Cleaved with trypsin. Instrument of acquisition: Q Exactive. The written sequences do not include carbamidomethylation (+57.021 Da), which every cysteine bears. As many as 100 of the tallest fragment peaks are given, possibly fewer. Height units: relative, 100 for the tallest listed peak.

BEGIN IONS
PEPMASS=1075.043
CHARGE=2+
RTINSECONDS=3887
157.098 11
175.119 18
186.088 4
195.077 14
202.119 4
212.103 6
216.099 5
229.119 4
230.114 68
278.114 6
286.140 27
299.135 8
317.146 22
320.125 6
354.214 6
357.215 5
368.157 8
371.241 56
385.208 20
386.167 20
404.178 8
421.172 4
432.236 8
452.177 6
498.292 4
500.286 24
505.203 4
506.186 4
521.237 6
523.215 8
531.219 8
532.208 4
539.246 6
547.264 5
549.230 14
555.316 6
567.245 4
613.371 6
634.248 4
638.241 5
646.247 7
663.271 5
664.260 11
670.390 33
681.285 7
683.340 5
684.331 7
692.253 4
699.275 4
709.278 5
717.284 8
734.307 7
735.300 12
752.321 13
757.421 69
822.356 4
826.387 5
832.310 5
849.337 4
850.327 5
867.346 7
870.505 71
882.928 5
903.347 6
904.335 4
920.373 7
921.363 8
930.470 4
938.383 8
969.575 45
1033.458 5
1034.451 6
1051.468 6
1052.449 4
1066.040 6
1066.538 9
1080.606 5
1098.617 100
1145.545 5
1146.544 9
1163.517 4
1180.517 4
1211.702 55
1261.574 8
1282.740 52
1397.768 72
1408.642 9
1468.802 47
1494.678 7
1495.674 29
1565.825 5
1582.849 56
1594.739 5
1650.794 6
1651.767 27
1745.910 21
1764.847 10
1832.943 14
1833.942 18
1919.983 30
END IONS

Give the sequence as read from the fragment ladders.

Charge 2+ and m/z 1075.043 put the neutral mass of the precursor at 2148.071 Da.

y series (read from the C-terminus; start 19.018, water plus a proton):
y1 175.119: +156.101 = R
y3 371.241: +196.122 = a gap (could be P + V, in either order)
y4 500.286: +129.045 = E
y5 613.371: +113.085 = L/I
y6 670.390: +57.019 = G
y7 757.421: +87.031 = S
y8 870.505: +113.084 = L/I
y9 969.575: +99.070 = V
y10 1098.617: +129.042 = E
y11 1211.702: +113.085 = L/I
y12 1282.740: +71.038 = A
y13 1397.768: +115.028 = D
y14 1468.802: +71.034 = A
y15 1582.849: +114.047 = N
y16 1745.910: +163.061 = Y
y17 1832.943: +87.033 = S
y18 1919.983: +87.040 = S
Between the last y ion and the whole peptide (MH+): 229.10 = a gap (could be Q + T, in either order)

b ladder, starting at 1.007 for a proton, read from the N-terminus:
b2 230.114: +229.107 = a gap (could be Q + T, in either order)
b3 317.146: +87.032 = S
b4 404.178: +87.032 = S
b5 567.245: +163.067 = Y
b6 681.285: +114.040 = N
b7 752.321: +71.036 = A
b8 867.346: +115.025 = D
b9 938.383: +71.037 = A
b10 1051.468: +113.085 = L/I
b11 1180.517: +129.049 = E

These singly charged ions give only part of the sequence: <gap 229.107>SSYNADALEVLSGLE<gap 196.122>R. Any L could be I.

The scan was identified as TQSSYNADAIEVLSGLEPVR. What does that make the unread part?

Gap 229.107 -> TQ (229.106)
Gap 196.122 -> PV (196.121)
Peptide mass: 2148.070 Da (calculated).

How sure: 0.99
Assignments: 175.119 y1 | 371.241 y3 | 500.286 y4 | 613.371 y5 | 670.390 y6 | 757.421 y7 | 870.505 y8 | 969.575 y9 | 1098.617 y10 | 1211.702 y11 | 1282.740 y12 | 1397.768 y13 | 1468.802 y14 | 1582.849 y15 | 1745.910 y16 | 1832.943 y17 | 1919.983 y18 | 230.114 b2 | 317.146 b3 | 404.178 b4 | 567.245 b5 | 681.285 b6 | 752.321 b7 | 867.346 b8 | 938.383 b9 | 1051.468 b10 | 1180.517 b11 | 354.214 y3-NH3 | 1080.606 y10-H2O | 1565.825 y15-NH3 | 212.103 b2-H2O | 299.135 b3-H2O | 386.167 b4-H2O | 549.230 b5-H2O | 663.271 b6-H2O | 664.260 b6-NH3 | 734.307 b7-H2O | 735.300 b7-NH3 | 849.337 b8-H2O | 850.327 b8-NH3 | 920.373 b9-H2O | 921.363 b9-NH3 | 1033.458 b10-H2O | 1034.451 b10-NH3 | 1261.574 b12-H2O | 202.119 a2 | 539.246 a5 | 1066.040 precursor-H2O++ | 1066.538 precursor-NH3++ | 186.088 int(NA) | 216.099 int(QS) | 229.119 int(EV) | 278.114 int(YN) | 357.215 int(VLSG) | 452.177 int(SSYN) | 1833.942 y17 13C
Further peaks fit a co-eluting peptide: GVEVIGVSFDSEFVHNAWR (2+), giving 157.098 b2 | 286.140 b3 | 385.208 b4 | 432.236 y3 | 498.292 b5 | 555.316 b6 | 683.340 y5 | 1145.545 y9 | 1494.678 y12